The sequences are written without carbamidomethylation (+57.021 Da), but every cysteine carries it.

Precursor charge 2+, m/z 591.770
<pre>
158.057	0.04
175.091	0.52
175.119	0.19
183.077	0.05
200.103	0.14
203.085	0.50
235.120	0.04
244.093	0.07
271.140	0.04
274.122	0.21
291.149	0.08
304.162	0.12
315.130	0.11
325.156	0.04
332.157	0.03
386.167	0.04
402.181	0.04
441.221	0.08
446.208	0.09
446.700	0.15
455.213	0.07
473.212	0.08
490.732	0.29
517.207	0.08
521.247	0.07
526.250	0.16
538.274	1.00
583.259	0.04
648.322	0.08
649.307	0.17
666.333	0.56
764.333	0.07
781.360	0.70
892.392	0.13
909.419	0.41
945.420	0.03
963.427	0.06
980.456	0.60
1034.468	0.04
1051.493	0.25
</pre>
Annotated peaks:
175.119 y(1) +R
304.162 y(2) +E
441.221 y(3) +H
538.274 y(4) +P
666.333 y(5) +Q
781.360 y(6) +D
909.419 y(7) +Q
455.213 y(7)^2
980.456 y(8) +A
490.732 y(8)^2
1051.493 y(9) +A
526.250 y(9)^2
203.085 b(2) +MA
274.122 b(3) +A
402.181 b(4) +Q
517.207 b(5) +D
521.247 y(4)-17
648.322 y(5)-18
649.307 y(5)-17
325.156 y(5)-17^2
764.333 y(6)-17
892.392 y(7)-17
446.208 y(7)-18^2
446.700 y(7)-17^2
963.427 y(8)-17
1034.468 y(9)-17
175.091 a(2)
583.259 p-17^2
200.103 int(AQ)
235.120 int(PH)
244.093 int(QD)
271.140 int(AAQ)
315.130 int(AQD)
386.167 int(AAQD)
Sequence: MAAQDQPHER - 0.99
PTMs: none; Formula: C47H75N17O17S; Matched intensity: 96%; Protein match: Photosystem II D2 protein (psbD, P06007); Species: Chlamydomonas reinhardtii; Observed mass: 1181.525 Da; Order not fixed by the main ion series: none

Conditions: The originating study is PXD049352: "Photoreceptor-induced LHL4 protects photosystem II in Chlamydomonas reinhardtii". Derived from Chlamydomonas reinhardtii. Protease used: trypsin. Mass spectrometer: Orbitrap Exploris 480.